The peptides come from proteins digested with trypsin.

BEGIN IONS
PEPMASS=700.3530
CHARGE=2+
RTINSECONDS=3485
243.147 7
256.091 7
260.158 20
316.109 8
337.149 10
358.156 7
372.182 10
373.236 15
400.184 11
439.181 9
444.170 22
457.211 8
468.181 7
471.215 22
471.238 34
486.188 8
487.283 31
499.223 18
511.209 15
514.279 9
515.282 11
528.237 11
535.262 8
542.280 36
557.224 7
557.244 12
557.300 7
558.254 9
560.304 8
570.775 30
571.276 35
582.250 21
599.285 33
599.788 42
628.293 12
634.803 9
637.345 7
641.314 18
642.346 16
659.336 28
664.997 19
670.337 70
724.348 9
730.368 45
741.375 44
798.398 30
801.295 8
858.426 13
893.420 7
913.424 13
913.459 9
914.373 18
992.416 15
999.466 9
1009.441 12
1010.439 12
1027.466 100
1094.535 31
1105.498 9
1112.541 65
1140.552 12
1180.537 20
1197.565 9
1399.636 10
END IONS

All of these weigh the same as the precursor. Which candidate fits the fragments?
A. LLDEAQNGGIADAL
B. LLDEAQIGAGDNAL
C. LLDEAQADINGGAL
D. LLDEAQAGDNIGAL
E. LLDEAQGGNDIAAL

Answer: D
Ion types: b and y; matched: 6 for A, 6 for B, 10 for C, 14 for D and 6 for E.

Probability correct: 0.99
Fragment ions: 260.158 -> y3, 400.184 -> EAQA internal, 444.170 -> DEAQ internal, 471.238 -> b4, 487.283 -> y5, 542.280 -> b5, 641.314 -> y7-H2O, 642.346 -> a6, 659.336 -> y7, 670.337 -> b6, 724.348 -> b7-NH3, 730.368 -> y8, 741.375 -> b7, 798.398 -> b8, 858.426 -> y9, 913.424 -> b9, 999.466 -> a10, 1009.441 -> b10-H2O, 1010.439 -> b10-NH3, 1027.466 -> b10, 1140.552 -> b11, 1180.537 -> b12-NH3, 1197.565 -> b12